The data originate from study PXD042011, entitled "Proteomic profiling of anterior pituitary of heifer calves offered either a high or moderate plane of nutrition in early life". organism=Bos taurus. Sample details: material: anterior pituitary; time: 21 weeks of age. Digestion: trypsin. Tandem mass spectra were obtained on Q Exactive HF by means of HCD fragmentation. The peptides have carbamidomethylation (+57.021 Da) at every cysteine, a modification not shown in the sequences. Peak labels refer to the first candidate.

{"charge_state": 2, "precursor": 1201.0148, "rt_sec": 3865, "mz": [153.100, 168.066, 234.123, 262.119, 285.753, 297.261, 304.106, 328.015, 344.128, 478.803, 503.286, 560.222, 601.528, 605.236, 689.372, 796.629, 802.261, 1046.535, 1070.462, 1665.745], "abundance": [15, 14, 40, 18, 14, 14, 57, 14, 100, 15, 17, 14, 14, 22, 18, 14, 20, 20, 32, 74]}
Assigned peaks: 234.123 a2, 262.119 b2, 344.128 internal PMD, 503.286 y4, 605.236 b5, 689.372 y5, 1046.535 y8, 1070.462 y17++, 1665.745 y13
Sequences that fit:
1) NFPMDMPDDYETQQWAERK 0.90
Mods: none | Monoisotopic mass: 2400.0151 Da | Share of listed intensity explained: 63% | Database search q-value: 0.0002 | Taxon: Bos taurus | Precursor neutral mass: 2400.015 Da